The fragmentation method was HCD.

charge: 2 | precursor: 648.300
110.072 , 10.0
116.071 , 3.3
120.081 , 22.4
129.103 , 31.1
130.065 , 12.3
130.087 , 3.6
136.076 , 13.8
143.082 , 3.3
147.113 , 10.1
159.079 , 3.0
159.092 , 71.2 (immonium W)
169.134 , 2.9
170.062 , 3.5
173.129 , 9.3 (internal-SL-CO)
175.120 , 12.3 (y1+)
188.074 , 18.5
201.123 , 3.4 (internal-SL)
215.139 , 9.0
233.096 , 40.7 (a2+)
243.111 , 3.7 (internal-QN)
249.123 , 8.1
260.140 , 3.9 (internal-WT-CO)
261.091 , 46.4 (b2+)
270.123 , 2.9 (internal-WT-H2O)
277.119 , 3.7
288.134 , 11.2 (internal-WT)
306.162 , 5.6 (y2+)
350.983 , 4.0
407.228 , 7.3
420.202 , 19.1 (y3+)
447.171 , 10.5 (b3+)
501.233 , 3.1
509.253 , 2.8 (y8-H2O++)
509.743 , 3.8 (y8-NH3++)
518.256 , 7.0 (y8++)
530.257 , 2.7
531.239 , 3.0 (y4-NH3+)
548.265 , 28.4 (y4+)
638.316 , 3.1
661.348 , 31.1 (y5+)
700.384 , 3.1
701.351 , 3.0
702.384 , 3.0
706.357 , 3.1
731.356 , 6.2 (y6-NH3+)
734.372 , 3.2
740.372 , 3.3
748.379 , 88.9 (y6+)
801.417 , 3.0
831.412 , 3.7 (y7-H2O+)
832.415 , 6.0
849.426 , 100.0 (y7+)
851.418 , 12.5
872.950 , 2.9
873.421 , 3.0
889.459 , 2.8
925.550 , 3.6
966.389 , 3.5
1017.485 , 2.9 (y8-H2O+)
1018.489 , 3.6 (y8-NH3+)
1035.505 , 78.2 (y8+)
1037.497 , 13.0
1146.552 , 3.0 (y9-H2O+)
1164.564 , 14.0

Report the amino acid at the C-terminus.
Arginine [R].

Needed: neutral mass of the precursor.
1294.585 Da = 2 × (m/z − 1.00728).

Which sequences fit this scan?
MEWTSLQNMR, 99%

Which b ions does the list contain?
b2 and b3.

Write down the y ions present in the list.
y1, y2, y3, y4, y5, y6, y7 and y8.

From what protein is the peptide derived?
Serpin B3 (SERPINB3, P29508), residues 267 to 276; the same sequence is also encoded elsewhere (other genes: 1).